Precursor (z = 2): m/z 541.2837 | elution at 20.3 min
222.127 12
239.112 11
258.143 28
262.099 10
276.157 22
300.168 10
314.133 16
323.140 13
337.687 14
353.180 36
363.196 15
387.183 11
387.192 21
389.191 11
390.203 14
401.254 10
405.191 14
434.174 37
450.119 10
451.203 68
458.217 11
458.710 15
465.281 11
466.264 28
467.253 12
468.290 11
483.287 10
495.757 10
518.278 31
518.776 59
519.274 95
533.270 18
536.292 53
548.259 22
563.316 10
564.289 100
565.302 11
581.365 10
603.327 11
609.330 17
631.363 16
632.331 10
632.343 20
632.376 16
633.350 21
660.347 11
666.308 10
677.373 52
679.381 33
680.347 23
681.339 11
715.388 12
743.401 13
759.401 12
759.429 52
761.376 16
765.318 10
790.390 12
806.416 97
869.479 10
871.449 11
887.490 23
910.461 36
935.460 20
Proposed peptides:
- [+57.0215]-HQQLLEEK (confidence 75%)
- H[+57.0215]QQLLEEK (confidence 15%)
Too few site-determining ions to place the modification firmly.
Organism: Homo sapiens | Neutral mass: 1080.553 Da
Annotation, assuming the first:
ion	m/z
y2-H2O+	258.143
y2+	276.157
y3-H2O+	387.183
y3+	405.191
b3-NH3+	434.174
b3+	451.203
y4+	518.278
a4+	536.292
b4+	564.289
y5+	631.363
b5-NH3+	660.347
b5+	677.373
y6+	759.429
b6+	806.416
y7-H2O+	869.479
y7+	887.490
b7+	935.460

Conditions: Sample source (organism): Homo sapiens. The sample: strain: FreeStyle 293-F; material: cells; treatment: glucagon (1-29); dose: 1 µM; time: 10 min. The sample was digested using trypsin.